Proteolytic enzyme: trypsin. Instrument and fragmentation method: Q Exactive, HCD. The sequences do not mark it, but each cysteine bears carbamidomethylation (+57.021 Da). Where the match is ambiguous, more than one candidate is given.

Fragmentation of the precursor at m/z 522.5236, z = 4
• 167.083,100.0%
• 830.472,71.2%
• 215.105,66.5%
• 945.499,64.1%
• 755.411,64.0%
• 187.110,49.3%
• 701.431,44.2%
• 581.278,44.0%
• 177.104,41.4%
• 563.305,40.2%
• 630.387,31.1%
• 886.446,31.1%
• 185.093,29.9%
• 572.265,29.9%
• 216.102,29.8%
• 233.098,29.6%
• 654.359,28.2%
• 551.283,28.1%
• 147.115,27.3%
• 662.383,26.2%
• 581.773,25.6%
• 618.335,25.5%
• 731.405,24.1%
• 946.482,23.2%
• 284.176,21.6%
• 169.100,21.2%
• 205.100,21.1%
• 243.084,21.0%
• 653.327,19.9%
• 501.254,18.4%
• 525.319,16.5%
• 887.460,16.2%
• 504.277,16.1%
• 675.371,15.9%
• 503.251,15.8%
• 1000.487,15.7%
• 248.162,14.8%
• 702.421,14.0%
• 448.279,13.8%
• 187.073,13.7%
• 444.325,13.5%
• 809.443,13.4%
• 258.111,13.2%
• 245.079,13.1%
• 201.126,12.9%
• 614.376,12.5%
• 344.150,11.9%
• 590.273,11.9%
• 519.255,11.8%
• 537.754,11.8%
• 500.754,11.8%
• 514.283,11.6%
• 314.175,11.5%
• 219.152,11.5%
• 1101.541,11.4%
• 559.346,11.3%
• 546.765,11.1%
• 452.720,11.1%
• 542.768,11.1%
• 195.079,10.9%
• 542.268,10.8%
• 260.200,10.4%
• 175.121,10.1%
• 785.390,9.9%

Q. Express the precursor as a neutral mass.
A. 2086.065 Da, found by subtracting 1.00728 from the m/z and multiplying the difference by 4.

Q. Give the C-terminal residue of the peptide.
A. K, that is, lysine.

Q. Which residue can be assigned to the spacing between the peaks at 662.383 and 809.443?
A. Taking the difference yields 147.060, in agreement with phenylalanine (F), residue mass 147.068.

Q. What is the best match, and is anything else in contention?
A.
1) VSNHSLHETSSVFVDSLTK (prob. 0.99)

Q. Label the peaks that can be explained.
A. 147.115 [y1] | 169.100 [b2-H2O] | 187.110 [b2] | 248.162 [y2] | 448.279 [y4] | 452.720 [b8++] | 503.251 [b9++] | 537.754 [b10-H2O++] | 546.765 [b10++] | 563.305 [y5] | 581.278 [b11-H2O++] | 581.773 [b11-NH3++] | 590.273 [b11++] | 662.383 [y6] | 809.443 [y7]

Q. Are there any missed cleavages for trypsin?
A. No missed cleavages.

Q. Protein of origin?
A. Filamin-A (FLNA, P21333), residues 2522 to 2540.

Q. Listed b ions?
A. b2, b8, b9, b10 and b11.

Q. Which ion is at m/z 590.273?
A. The peak at m/z 590.273 comes from b11++, that is, the first 11 residues (VSNHSLHETSS), charge 2+.